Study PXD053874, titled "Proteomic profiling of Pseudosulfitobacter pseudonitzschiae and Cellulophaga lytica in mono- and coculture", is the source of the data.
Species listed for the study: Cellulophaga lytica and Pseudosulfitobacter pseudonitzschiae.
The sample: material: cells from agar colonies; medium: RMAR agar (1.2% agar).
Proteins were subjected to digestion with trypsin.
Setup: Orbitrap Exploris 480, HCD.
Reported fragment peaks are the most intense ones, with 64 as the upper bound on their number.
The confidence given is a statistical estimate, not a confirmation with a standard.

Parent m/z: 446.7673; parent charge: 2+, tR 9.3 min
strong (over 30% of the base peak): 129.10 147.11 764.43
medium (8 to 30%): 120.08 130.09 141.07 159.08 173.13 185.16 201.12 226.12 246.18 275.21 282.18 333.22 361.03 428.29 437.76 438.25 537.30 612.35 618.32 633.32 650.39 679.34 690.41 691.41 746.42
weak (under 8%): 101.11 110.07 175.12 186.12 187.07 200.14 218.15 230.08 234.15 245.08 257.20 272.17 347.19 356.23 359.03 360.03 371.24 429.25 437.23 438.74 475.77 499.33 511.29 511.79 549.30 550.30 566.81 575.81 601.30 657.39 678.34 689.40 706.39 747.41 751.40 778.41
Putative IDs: {"KNLFDKK": "very high"}
PTMs: none
Chemical formula: C41H69N11O11
Monoisotopic mass: 891.5178 Da
Mass error: +2.5 ppm
Bond coverage: 5 of 6
Protein match: Cys/Met metabolism pyridoxal-phosphate-dependent protein (Celly_3067, F0RDE2)
Residues: 110-116
Precursor neutral mass: 891.520 Da
Interpreted peaks: y1 at 147.11 | y2 at 275.21 | y4 at 537.30 | y5 at 650.39 | y6 at 764.43 | b3 at 356.23 | b5 at 618.32 | b6 at 746.42 | y1-H2O at 129.10 | y1-NH3 at 130.09 | y2-H2O at 257.20 | y6-NH3 at 747.41 | b2-NH3 at 226.12 | b5-NH3 at 601.30 | a1 at 101.11 | p-H2O^2 at 437.76 | p-NH3^2 at 438.25 | imm. F at 120.08